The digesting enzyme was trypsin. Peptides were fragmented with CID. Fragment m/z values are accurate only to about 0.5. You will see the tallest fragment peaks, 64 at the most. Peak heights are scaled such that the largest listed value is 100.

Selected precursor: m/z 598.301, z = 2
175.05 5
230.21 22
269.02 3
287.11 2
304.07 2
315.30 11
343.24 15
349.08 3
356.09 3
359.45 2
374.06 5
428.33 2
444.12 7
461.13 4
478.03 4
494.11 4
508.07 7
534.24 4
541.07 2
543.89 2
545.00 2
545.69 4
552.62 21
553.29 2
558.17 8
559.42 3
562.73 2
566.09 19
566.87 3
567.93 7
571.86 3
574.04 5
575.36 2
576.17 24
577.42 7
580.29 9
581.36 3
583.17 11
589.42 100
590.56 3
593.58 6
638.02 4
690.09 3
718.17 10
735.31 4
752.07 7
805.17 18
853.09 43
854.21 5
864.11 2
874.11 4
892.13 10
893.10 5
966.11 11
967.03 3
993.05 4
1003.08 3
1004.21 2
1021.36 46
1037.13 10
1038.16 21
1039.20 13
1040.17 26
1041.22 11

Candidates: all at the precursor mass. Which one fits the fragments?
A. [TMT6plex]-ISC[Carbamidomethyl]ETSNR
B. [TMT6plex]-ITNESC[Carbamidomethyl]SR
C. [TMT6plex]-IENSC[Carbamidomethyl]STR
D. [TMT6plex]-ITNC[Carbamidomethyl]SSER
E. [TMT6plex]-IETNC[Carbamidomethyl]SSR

It is D, [TMT6plex]-ITNC[Carbamidomethyl]SSER.

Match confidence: 0.99
Assigned peaks: 175.05 y1, 304.07 y2, 315.30 a1, 343.24 b1, 374.06 y3-NH3, 444.12 b2, 478.03 y4, 541.07 b3-NH3, 558.17 b3, 589.42 prec-H2O 2+, 638.02 y5, 718.17 b4, 752.07 y6, 805.17 b5, 853.09 y7, 854.21 y7 iso1, 874.11 b6-H2O, 892.13 b6, 893.10 b6 iso1, 1021.36 b7